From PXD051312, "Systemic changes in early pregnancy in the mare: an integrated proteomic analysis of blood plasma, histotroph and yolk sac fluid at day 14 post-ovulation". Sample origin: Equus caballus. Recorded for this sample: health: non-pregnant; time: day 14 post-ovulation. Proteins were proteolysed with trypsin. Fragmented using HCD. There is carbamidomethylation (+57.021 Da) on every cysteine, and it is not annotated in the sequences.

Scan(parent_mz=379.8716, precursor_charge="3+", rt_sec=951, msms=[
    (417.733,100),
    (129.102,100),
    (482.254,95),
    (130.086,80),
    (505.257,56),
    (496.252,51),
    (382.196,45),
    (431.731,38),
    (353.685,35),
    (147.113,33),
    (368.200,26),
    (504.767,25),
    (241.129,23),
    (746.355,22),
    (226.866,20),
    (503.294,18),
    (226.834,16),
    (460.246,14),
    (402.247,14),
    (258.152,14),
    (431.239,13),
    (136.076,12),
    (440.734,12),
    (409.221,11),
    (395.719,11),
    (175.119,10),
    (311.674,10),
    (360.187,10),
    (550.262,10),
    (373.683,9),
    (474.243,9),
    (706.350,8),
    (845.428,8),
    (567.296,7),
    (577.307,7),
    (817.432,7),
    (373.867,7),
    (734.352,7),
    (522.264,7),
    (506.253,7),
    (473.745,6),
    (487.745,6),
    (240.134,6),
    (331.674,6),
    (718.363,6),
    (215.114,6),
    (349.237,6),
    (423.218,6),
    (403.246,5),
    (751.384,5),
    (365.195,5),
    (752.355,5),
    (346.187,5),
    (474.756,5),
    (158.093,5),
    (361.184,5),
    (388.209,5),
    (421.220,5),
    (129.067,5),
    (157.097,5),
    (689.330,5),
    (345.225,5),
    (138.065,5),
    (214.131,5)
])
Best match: TRYERGVEK
How sure: 99%
Theoretical neutral mass: 1136.5938 Da
Matched intensity: 46%
Cleavages seen: 8 of 8
Source protein: Prothrombin (F2, F7BFJ1)
Protein's organism: Equus caballus
Measured neutral mass: 1136.593 Da
Peak annotations: 129.10: y1-18 | 130.09: y1-17 | 496.25: b8(2+) | 382.20: b6(2+) | 431.73: b7(2+) | 353.69: b5(2+) | 147.11: y1 | 241.13: b2-17 | 746.36: b6-17 | 258.15: b2 | 136.08: imm Y | 440.73: y7(2+) | 550.26: b4 | 373.68: b6-17(2+) | 845.43: b7-17 | 373.87: p-18(3+) | 522.26: a4 | 423.22: b7-17(2+) | 346.19: y8(3+) | 421.22: b3 | 689.33: b5-17